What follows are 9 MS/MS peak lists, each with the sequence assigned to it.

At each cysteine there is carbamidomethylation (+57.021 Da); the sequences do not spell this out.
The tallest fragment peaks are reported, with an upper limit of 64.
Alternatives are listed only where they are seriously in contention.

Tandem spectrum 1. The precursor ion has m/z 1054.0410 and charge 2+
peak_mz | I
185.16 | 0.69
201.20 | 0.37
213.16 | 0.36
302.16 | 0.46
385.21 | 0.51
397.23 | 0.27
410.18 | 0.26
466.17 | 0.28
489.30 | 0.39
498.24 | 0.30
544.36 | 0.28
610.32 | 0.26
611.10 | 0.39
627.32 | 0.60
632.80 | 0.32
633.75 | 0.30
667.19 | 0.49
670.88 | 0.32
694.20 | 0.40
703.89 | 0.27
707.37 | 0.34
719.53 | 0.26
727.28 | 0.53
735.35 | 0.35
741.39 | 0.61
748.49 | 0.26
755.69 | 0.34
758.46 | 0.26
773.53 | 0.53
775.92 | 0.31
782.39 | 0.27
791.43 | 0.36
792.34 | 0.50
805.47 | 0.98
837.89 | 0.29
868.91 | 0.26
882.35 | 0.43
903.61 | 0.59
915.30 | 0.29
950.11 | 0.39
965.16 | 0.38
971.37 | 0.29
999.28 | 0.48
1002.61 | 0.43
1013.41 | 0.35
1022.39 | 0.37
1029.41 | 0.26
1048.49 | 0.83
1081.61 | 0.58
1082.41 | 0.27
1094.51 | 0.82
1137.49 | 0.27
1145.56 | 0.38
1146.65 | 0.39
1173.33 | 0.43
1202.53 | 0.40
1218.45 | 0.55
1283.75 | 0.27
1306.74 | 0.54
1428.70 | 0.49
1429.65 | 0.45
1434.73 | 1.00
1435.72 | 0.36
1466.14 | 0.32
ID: IVTTEAPIHSSNVM(ox)LYSTK
How sure: 90%
Mass error: +0.4 ppm
Explained intensity: 14%
Bonds covered: 7 of 18
Peaks accounted for: 185.16 = a2, 213.16 = b2, 397.23 = b4-H2O, 498.24 = y4, 544.36 = b5, 611.10 = y5, 758.46 = y6, 782.39 = y14^2, 837.89 = y15-H2O^2, 971.37 = y8, 1145.56 = y10

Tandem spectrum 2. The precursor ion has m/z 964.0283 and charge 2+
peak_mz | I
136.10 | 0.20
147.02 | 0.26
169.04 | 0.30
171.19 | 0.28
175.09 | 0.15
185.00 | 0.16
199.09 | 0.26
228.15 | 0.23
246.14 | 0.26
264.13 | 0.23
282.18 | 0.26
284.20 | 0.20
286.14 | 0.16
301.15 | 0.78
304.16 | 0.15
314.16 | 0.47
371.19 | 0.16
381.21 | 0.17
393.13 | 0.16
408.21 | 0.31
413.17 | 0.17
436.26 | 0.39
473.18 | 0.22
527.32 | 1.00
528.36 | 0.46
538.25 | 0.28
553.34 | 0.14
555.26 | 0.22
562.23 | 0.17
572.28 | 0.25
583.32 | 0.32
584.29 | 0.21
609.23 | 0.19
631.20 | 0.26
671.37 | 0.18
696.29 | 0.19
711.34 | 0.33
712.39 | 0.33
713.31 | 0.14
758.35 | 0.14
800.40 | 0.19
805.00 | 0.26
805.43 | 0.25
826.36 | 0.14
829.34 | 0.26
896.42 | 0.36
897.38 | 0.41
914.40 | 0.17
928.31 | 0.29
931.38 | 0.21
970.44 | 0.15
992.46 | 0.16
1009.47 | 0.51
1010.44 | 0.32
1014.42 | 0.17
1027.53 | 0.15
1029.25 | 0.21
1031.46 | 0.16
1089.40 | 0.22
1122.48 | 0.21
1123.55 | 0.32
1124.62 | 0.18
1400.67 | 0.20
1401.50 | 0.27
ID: ALGGHFQGQLIYDPAIVK
How sure: 99%
Mass error: +3.0 ppm
Explained intensity: 39%
Bonds covered: 10 of 17
Peaks accounted for: 136.10 = imm Y, 147.02 = y1, 185.00 = b2, 228.15 = y2-H2O, 246.14 = y2, 408.21 = a5, 413.17 = y4-NH3, 436.26 = b5, 527.32 = y5, 528.36 = y5 13C, 555.26 = a6, 583.32 = b6, 711.34 = b7, 805.43 = y7, 896.42 = b9, 992.46 = b10-NH3, 1009.47 = b10, 1010.44 = b10 13C, 1031.46 = y9, 1122.48 = b11, 1400.67 = b13

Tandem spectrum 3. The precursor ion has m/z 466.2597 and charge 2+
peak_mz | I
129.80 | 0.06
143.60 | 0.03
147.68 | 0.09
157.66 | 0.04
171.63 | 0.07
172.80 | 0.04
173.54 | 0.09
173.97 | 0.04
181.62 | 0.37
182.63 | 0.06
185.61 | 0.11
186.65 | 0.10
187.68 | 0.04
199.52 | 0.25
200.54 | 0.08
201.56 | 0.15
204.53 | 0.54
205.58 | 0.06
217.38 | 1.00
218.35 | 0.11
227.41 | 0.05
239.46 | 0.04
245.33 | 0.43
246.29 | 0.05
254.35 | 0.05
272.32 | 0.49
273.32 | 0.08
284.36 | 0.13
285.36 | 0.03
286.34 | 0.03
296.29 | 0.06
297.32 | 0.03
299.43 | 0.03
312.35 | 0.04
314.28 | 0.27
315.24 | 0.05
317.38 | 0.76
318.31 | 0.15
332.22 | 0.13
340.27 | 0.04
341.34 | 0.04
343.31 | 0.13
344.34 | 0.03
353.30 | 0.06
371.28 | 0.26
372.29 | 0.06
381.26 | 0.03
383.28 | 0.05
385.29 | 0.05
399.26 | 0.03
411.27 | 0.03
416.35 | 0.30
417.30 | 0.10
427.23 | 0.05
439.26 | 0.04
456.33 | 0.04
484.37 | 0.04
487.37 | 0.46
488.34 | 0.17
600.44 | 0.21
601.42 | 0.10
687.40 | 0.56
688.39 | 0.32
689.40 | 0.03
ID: DESLAVLGK
How sure: 99%
Mass error: +2.8 ppm
Explained intensity: 51%
Bonds covered: 5 of 8
Peaks accounted for: 217.38 = a2, 245.33 = b2, 314.28 = b3-H2O, 317.38 = y3, 332.22 = b3, 416.35 = y4, 417.30 = y4 13C, 427.23 = b4-H2O, 487.37 = y5, 488.34 = y5 13C, 600.44 = y6, 601.42 = y6 13C, 687.40 = y7, 688.39 = y7 13C

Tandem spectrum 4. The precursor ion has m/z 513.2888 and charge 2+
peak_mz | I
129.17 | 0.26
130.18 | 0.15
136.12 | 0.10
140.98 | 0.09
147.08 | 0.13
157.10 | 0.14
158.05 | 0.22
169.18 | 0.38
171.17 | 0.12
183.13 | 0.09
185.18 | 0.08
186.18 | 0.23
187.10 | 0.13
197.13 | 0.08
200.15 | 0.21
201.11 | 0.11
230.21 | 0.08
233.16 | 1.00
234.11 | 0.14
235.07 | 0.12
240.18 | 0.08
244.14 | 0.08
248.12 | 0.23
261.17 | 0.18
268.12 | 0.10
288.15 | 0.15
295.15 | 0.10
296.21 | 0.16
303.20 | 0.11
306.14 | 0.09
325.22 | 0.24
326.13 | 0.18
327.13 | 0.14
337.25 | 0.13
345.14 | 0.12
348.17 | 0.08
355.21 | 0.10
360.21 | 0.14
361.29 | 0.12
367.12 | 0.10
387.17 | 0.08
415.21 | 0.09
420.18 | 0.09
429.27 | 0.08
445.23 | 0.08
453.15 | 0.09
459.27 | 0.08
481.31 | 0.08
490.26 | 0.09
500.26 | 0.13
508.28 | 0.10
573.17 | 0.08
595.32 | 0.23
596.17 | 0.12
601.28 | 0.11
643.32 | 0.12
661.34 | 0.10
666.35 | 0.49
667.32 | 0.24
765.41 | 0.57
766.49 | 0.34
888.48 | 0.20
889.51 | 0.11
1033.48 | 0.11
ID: M(ox)IVASFLTK
How sure: 99%
Mass error: +0.3 ppm
Explained intensity: 38%
Bonds covered: 6 of 8
Peaks accounted for: 147.08 = y1, 233.16 = a2, 248.12 = y2, 261.17 = b2, 360.21 = b3, 490.26 = y4-H2O or a5, 500.26 = b5-H2O, 508.28 = y4, 595.32 = y5, 666.35 = y6, 667.32 = y6 13C, 765.41 = y7, 766.49 = y7 13C

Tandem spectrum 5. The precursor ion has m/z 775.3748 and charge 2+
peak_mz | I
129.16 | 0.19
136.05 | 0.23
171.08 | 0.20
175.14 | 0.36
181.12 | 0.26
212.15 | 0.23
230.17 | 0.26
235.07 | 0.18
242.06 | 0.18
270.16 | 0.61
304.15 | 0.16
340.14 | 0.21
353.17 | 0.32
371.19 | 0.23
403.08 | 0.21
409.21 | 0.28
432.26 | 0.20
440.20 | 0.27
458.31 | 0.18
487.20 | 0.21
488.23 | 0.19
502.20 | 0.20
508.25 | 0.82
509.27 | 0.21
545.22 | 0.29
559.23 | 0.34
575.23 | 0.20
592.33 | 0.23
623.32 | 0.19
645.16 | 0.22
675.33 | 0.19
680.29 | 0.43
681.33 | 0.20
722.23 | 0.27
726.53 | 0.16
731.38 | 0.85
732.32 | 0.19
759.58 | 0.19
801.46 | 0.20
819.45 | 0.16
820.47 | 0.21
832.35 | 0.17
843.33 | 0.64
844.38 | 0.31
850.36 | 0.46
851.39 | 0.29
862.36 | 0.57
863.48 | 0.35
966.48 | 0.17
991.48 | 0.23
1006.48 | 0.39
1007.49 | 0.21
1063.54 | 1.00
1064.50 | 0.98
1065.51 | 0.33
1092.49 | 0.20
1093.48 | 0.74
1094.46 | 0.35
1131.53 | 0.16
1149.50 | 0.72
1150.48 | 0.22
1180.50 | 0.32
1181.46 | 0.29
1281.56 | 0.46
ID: YWHPFTEEALTR
How sure: 90%
Mass error: -0.7 ppm
Explained intensity: 17%
Bonds covered: 5 of 11
Peaks accounted for: 175.14 = y1, 371.19 = y3-H2O, 487.20 = b3, 731.38 = b5, 732.32 = b5 13C, 801.46 = y7-H2O, 819.45 = y7, 832.35 = b6, 966.48 = y8, 1063.54 = y9

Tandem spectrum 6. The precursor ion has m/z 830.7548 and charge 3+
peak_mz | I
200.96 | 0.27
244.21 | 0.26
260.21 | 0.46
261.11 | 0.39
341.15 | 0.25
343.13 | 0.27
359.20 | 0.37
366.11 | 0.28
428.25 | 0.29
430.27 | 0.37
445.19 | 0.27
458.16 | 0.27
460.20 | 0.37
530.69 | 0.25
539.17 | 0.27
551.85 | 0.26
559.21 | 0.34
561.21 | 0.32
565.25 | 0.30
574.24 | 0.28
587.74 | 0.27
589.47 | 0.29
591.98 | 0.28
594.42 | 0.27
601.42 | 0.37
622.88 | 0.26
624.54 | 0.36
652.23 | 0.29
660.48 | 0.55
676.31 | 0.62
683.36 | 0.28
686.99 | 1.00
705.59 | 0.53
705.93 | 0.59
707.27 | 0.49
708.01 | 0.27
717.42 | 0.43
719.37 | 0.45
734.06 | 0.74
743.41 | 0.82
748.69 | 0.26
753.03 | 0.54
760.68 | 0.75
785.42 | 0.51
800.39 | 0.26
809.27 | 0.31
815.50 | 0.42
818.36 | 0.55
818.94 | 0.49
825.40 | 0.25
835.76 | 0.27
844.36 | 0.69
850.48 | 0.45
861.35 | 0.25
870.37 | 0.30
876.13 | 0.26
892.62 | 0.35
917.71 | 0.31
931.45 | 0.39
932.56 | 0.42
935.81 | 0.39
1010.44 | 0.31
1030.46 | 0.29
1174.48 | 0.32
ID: SQTQIHNLSSSFNDLTDTAAVIK
How sure: 90%
Mass error: +1.1 ppm
Explained intensity: 16%
Bonds covered: 8 of 22
Peaks accounted for: 260.21 = y2, 341.15 = y3-H2O, 359.20 = y3, 428.25 = b4-NH3, 430.27 = y4, 445.19 = b4, 717.42 = y7, 800.39 = y8-H2O, 809.27 = b7, 818.36 = y8, 931.45 = y9

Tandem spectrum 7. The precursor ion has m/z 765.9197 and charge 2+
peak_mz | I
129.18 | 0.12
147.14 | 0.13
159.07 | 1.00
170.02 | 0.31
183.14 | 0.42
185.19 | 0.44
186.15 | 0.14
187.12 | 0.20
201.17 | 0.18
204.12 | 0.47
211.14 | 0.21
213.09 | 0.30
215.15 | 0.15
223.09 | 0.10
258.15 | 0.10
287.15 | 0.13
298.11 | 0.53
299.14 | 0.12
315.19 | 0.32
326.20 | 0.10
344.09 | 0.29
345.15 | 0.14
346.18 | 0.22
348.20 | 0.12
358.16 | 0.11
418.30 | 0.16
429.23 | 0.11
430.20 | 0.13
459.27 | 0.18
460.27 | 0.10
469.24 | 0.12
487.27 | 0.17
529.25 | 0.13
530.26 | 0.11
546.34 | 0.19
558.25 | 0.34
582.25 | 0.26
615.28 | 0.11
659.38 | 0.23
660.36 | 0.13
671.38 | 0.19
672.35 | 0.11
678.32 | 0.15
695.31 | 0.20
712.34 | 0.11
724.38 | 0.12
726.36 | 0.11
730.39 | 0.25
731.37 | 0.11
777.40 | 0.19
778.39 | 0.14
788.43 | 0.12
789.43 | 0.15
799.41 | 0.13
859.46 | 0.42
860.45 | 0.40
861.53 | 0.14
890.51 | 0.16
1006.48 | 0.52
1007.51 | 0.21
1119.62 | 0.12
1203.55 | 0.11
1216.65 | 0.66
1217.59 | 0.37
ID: WQPIFEALQTAVK
How sure: 99%
Mass error: +0.4 ppm
Explained intensity: 35%
Bonds covered: 9 of 12
Peaks accounted for: 147.14 = y1, 287.15 = a2, 298.11 = b2-NH3, 315.19 = b2, 418.30 = y4, 430.20 = y8^2, 529.25 = y5-NH3, 546.34 = y5, 659.38 = y6, 660.36 = y6 13C, 672.35 = b5, 730.39 = y7, 731.37 = y7 13C, 859.46 = y8, 1006.48 = y9, 1007.51 = y9 13C, 1119.62 = y10, 1216.65 = y11, 1217.59 = y11 13C

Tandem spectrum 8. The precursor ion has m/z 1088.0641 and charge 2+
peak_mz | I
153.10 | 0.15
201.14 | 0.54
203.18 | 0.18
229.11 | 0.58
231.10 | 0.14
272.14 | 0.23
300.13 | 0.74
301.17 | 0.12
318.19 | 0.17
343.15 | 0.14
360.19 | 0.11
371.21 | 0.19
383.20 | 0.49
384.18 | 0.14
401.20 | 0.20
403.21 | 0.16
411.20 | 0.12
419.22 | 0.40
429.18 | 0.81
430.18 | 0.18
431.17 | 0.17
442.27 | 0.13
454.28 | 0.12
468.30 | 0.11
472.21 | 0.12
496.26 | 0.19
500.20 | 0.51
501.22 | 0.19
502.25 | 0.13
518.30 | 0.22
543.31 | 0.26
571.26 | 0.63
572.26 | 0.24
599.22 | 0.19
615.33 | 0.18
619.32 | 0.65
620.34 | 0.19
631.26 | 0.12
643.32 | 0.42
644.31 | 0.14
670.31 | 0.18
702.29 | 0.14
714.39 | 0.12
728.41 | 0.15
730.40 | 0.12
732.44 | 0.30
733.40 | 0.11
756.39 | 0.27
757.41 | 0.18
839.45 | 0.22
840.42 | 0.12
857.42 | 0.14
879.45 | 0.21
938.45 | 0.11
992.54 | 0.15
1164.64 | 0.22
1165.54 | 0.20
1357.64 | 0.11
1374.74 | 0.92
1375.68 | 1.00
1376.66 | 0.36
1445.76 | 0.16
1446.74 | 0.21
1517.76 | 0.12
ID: VMPMAEAAPLGDLFITVTGNK
How sure: 99%
Mass error: +1.0 ppm
Explained intensity: 33%
Bonds covered: 11 of 20
Peaks accounted for: 203.18 = a2, 231.10 = b2, 300.13 = a3, 318.19 = y3, 401.20 = y4-H2O, 419.22 = y4, 518.30 = y5, 619.32 = y6, 620.34 = y6 13C, 631.26 = a6, 702.29 = a7, 714.39 = y7-H2O or y14-H2O^2, 730.40 = b7, 732.44 = y7, 733.40 = y7 13C, 879.45 = y8, 992.54 = y9, 1164.64 = y11, 1374.74 = y13, 1445.76 = y14

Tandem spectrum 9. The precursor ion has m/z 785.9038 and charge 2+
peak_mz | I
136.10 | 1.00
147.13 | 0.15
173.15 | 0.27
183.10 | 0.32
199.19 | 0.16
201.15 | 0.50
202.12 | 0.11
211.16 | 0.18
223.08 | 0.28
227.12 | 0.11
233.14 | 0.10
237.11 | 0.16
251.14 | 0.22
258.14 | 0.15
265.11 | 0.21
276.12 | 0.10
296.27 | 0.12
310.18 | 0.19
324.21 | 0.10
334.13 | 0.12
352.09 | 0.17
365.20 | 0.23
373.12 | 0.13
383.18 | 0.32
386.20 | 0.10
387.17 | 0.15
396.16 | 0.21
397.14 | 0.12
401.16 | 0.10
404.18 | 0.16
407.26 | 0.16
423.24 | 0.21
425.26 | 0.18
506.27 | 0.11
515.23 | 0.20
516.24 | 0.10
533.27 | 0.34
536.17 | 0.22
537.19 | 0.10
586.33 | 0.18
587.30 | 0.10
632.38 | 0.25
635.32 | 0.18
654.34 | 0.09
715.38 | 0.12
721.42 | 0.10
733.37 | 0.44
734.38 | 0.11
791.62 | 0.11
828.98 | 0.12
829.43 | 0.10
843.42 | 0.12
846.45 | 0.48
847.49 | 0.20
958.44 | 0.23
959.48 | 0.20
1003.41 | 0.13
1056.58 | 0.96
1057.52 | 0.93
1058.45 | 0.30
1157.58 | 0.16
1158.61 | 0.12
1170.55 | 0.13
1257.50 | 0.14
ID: EALSIVDQEYIYK
How sure: 99%
Mass error: +0.3 ppm
Explained intensity: 39%
Bonds covered: 12 of 12
Peaks accounted for: 136.10 = imm Y, 147.13 = y1, 173.15 = a2, 183.10 = b2-H2O, 201.15 = b2, 310.18 = y2, 373.12 = a4, 383.18 = b4-H2O, 401.16 = b4, 423.24 = y3, 586.33 = y4, 715.38 = y5, 721.42 = y12^2, 843.42 = y6, 958.44 = y7, 1057.52 = y8, 1058.45 = y8 13C, 1170.55 = y9, 1257.50 = y10

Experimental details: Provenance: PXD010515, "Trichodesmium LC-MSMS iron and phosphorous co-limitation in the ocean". Species: Trichodesmium erythraeum IMS101. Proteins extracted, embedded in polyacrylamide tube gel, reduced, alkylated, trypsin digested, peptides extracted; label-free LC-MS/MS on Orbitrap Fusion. Protein digestion was performed with trypsin. Which instrument? Orbitrap Fusion. Fragment m/z values are accurate only to about 0.5.